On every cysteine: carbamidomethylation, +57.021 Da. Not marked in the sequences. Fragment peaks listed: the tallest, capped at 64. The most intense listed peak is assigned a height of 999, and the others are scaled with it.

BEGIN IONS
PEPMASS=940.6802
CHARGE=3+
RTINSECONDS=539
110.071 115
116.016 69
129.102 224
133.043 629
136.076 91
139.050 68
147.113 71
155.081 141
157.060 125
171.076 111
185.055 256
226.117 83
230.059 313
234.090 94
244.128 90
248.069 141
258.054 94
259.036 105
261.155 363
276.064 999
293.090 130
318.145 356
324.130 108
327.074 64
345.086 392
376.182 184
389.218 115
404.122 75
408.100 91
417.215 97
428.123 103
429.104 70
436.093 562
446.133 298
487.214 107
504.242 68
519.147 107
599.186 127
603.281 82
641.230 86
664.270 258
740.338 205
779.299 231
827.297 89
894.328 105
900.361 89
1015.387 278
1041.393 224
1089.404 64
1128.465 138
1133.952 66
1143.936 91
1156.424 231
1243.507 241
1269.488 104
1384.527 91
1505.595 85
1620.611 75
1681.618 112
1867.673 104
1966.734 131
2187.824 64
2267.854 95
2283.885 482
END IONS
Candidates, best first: {"CDCTPGYVGEHCDIDFDDCQDNK": "99%"}
Mods: only the fixed ones | Molecular formula: C112H162N32O46S4 | Theoretical neutral mass: 2819.0204 Da | Mass error: -0.6 ppm | Intensity explained: 60% | Bond coverage: 16 of 22 | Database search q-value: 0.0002 | Order not shown by the fragments: C1-D2, P5-Y7, G9-E10, H11-C12, D13-I14
Fragment assignments:
b2: 276.064
a1: 133.043
b3: 436.093
y19: 2283.885
y2: 261.155
int(PGY): 318.145
y5: 664.270
y6: 779.299
y9: 1156.424
y1-H2O: 129.102
y8: 1041.393
y3: 376.182
int(PG): 155.081
a2: 248.069
y16: 1966.734
immonium H: 110.071
y13: 1681.618
int(GEH): 324.130
y4-NH3: 487.214
int(DDCQ): 519.147
y7: 894.328
y15: 1867.673
int(PGYV): 417.215
b2-H2O: 258.054
y11: 1384.527
a3: 408.100
immonium Y: 136.076
y2-NH3: 244.128
int(DCQ): 404.122
y1: 147.113
y4: 504.242

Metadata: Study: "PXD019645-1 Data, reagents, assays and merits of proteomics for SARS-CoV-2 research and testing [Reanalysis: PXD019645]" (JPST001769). Proteolysis: trypsin. The instrument used was Orbitrap Fusion Lumos.